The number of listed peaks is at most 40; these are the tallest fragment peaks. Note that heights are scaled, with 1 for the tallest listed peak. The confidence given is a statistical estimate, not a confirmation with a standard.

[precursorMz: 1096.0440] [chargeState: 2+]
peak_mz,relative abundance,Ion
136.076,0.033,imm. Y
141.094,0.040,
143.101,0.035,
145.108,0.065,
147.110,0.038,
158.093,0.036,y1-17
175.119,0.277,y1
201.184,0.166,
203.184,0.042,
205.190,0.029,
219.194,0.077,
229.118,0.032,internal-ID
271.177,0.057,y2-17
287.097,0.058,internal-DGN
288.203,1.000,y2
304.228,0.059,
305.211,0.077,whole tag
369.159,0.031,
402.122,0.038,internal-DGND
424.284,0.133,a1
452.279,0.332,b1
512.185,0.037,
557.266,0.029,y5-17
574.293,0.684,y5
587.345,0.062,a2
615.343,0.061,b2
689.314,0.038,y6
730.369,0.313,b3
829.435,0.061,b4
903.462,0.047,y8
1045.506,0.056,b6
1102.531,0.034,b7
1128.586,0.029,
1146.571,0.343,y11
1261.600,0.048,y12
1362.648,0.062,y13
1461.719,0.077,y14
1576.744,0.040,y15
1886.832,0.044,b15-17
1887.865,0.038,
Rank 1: [iTRAQ8plex]-FYDVTDGSVTIDGNDIR
How sure: 99%
Modifications: an iTRAQ 8-plex tag on the N-terminus; Elemental formula: C88[13C]7H147N24[15N]O34; Matched intensity: 86%; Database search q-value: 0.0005; Protein match: AAA+ ATPase domain-containing protein (PTTT1_LOCUS45492, A0A8J9TDQ1)

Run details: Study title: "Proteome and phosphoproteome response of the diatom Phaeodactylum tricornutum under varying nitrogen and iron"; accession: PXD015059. Sample species: Phaeodactylum tricornutum. The sample: material: cells. The digest was prepared with trypsin. Which instrument? LTQ Orbitrap Velos.